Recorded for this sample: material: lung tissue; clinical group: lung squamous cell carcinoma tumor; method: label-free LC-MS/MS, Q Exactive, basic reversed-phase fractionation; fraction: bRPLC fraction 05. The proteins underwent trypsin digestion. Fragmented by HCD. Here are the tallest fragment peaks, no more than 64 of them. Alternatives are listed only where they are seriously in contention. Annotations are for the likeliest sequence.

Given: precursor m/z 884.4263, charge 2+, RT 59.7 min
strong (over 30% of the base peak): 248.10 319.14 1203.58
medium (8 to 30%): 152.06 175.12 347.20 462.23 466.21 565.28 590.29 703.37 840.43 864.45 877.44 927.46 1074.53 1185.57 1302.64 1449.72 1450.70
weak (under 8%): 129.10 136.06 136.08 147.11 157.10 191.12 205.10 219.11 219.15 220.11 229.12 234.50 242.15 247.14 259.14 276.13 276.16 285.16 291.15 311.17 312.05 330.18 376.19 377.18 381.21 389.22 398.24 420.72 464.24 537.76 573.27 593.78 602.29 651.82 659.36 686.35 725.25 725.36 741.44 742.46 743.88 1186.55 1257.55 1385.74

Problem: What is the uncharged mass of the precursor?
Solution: Using (m/z − 1.00728) × 2, the mass is 1766.838 Da.

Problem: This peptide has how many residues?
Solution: 15 amino acid residues.

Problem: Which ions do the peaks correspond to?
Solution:
y1 +R: 175.12
y2 +T: 276.16
y3 +A: 347.20
y4 +D: 462.23
y5 +Q: 590.29
y6 +L: 703.37
y7 +H: 840.43
y7^2+: 420.72
y8 +S: 927.46
y8^2+: 464.24
y9 +F: 1074.53
y9^2+: 537.76
y10 +E: 1203.58
y10^2+: 602.29
y11 +V: 1302.64
y11^2+: 651.82
y12 +F: 1449.72
y12^2+: 725.36
b2 +(carb)-GF: 248.10
b3 +A: 319.14
b4 +F: 466.21
b5 +V: 565.28
y2-NH3: 259.14
y3-NH3: 330.18
y5-NH3: 573.27
y6-NH3: 686.35
y10-H2O: 1185.57
y10-NH3: 1186.55
y10-NH3^2+: 593.78
a2: 220.11
a3: 291.15
FA-CO internal: 191.12
FA internal: 219.11
FV-CO internal: 219.15
VE internal: 229.12
LQ internal: 242.15
FV internal: 247.14
FVE internal: 376.19

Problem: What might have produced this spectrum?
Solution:
- (carb)-GFAFVEFSHLQDATR - almost certain, 99%

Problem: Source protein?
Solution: RNA-binding protein 10 (RBM10, P98175), residues 172 to 186.

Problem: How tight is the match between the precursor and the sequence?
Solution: Taking 884.4261 as the calculated m/z, the error equals +0.2 ppm.